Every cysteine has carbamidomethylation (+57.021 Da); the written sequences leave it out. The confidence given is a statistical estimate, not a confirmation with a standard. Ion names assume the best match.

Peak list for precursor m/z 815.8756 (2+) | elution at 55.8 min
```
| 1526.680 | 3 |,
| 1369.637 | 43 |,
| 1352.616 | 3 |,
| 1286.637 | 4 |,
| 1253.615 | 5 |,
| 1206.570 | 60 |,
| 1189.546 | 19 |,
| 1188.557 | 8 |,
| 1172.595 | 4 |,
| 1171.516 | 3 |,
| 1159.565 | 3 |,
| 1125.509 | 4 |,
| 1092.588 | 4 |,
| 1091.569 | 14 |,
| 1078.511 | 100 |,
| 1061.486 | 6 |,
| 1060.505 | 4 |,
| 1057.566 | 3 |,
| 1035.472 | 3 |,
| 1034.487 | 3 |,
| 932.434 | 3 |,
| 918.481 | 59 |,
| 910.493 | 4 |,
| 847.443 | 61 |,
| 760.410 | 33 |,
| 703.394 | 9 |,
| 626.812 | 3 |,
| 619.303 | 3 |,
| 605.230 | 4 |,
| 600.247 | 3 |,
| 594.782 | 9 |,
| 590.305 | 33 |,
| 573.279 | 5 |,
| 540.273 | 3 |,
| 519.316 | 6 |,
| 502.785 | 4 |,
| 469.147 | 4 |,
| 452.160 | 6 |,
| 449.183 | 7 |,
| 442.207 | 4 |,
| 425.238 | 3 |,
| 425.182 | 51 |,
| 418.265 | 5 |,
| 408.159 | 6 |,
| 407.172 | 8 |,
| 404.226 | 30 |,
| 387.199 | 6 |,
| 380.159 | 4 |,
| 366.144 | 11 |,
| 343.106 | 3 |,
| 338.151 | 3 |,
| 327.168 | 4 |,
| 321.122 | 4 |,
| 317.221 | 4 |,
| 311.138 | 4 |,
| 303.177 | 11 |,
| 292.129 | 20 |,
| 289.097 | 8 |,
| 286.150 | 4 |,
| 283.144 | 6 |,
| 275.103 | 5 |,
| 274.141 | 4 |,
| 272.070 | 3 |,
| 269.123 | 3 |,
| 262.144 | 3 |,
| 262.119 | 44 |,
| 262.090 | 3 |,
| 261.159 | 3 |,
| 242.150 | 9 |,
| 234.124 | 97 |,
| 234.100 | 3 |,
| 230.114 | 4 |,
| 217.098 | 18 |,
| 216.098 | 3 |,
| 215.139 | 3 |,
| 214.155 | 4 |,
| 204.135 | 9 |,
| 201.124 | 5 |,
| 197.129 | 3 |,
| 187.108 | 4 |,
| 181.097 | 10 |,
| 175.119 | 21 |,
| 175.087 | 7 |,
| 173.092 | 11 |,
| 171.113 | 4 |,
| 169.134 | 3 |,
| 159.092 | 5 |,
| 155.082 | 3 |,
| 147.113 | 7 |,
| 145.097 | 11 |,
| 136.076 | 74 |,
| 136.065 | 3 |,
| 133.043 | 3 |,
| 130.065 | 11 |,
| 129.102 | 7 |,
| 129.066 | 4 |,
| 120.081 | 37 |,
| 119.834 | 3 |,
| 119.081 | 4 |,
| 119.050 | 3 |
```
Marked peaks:
ion	m/z
y1 +R	175.119
y2 +Q	303.177
y3 +T	404.226
y4 +W	590.305
y5 +L	703.394
y6 +G	760.410
y7 +S	847.443
y8 +A	918.481
y9 +C	1078.511
y10 +Q	1206.570
y11 +Y	1369.637
b2 +NF	262.119
b3 +Y	425.182
y2-NH3	286.150
y3-NH3	387.199
y4-NH3	573.279
y9-H2O	1060.505
y9-NH3	1061.486
y10-H2O	1188.557
y10-NH3	1189.546
y10-H2O^2	594.782
y11-NH3	1352.616
b3-H2O	407.172
b3-NH3	408.159
a2	234.124
int. GL	171.113
int. ASG	216.098
int. TQ	230.114
int. FY-CO	283.144
int. QC	289.097
int. YQ	292.129
int. FY	311.138
int. YQC	452.160
imm(F)	120.081
imm(C(cam))	133.043
imm(Y)	136.076
imm(W)	159.092
Call: NFYQCASGLWTQR (secure)
Molecular formula: C72H103N21O21S | Explained intensity: 74% | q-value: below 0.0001 | Residues the ladder does not order: N1-F2

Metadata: enzyme=trypsin. Fragmentation was done with HCD.